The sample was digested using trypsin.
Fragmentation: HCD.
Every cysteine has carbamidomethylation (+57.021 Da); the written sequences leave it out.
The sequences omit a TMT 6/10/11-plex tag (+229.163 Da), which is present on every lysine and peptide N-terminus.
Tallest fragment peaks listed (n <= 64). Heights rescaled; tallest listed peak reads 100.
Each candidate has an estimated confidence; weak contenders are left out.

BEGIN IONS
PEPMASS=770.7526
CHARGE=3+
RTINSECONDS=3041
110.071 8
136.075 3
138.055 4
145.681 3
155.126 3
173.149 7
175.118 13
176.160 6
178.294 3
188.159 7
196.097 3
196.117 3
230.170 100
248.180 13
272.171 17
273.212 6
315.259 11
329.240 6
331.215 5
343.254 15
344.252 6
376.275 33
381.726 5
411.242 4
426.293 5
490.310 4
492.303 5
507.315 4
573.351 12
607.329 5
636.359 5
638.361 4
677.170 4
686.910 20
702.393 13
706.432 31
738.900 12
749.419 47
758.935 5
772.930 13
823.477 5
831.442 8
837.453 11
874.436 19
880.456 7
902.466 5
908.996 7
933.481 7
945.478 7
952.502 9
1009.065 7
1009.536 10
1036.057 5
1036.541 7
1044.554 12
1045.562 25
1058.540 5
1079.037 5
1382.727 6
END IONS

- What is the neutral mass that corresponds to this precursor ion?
  Taking the proton mass 1.00728 off the m/z and then multiplying by 3 gives 2309.236 Da.

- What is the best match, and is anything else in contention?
  LTEEGDALKEEM[+15.9949]NK 0.99

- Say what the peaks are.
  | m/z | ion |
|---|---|
| 230.170 | tag ion |
| 315.259 | a_1 |
| 343.254 | b_1 |
| 376.275 | y_1 |
| 426.293 | b_2-H2O |
| 490.310 | y_2 |
| 573.351 | b_3 |
| 702.393 | b_4 |
| 749.419 | p-CH4SO+++ |
| 772.930 | b_10++ |
| 831.442 | y_5-CH4SO |
| 837.453 | b_11++ |
| 874.436 | b_6 |
| 902.466 | b_12-NH3++ |
| 945.478 | b_7 |
| 1058.540 | b_8 |

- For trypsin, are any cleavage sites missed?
  Total missed: 1 (after K9).

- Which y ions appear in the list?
  y1 and y2.

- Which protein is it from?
  A-kinase anchor protein 12 (Akap12, Q9WTQ5, Mus musculus), residues 1653 to 1666.